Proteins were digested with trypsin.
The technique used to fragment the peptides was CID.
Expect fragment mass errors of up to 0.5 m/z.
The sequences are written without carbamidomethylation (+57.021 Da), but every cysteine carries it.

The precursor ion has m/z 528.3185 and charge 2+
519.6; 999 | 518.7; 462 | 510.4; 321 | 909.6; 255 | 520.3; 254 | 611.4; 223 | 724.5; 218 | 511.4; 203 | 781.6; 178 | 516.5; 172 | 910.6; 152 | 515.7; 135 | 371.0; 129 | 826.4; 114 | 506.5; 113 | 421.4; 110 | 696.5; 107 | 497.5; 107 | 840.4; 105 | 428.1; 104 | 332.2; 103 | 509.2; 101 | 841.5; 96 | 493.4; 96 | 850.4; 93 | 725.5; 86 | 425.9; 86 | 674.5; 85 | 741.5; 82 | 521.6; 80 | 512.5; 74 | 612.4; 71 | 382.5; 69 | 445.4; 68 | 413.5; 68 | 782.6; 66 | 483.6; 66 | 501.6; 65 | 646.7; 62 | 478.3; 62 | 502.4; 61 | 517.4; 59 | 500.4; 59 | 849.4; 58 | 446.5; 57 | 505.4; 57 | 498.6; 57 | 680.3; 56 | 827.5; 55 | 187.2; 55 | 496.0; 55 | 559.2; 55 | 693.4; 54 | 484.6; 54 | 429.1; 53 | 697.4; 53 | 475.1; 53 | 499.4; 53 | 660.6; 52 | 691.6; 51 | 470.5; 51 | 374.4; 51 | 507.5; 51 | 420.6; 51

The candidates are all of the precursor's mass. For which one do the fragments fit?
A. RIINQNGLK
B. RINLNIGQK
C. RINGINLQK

Option B: RINLNIGQK. Matches (b and y ions) = 3 for A, 8 for B and 3 for C.

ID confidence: secure
Fragment annotation:
y3	332.2
y4	445.4
b4	497.5
precursor-H2O(2+)	519.6
b5	611.4
b5 M+1	612.4
a6	696.5
b6	724.5
b6 M+1	725.5
b7	781.6
b7 M+1	782.6
b8	909.6
b8 M+1	910.6